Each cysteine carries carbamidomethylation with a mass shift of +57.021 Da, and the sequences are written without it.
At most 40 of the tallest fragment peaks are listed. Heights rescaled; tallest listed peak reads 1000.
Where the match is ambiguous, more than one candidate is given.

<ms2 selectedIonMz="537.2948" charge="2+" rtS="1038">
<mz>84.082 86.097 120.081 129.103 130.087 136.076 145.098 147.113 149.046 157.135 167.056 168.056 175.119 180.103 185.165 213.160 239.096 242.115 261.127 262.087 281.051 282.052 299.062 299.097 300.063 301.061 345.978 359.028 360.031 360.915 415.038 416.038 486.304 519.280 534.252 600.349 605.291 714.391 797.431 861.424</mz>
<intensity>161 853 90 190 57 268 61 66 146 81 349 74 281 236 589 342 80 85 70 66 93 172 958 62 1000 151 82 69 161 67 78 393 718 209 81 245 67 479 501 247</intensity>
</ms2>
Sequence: VLM(+15.99)NNPTIR
Reliability: 99%
Modified residues: oxidation on M3
Chemical formula: C45H80N14O14S
Matched intensity: 43%
Bonds covered: 5 of 8
Protein match: Carbonic anhydrase (cas1, C1L335)
Residues: 162-170
Protein's organism: Sordaria macrospora
Annotated peaks: 86.097 (imm(L/I)), 175.119 (y1), 185.165 (a2), 213.160 (b2), 486.304 (y4), 600.349 (y5), 714.391 (y6), 797.431 (y7-64), 861.424 (y7)

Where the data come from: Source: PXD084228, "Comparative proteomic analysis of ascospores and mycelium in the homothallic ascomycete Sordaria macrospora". Species: Sordaria macrospora. Sample conditions: genotype: wild type; medium: SWG medium. The protease here was trypsin. Instrument used: Q Exactive HF. Fragmentation used: HCD.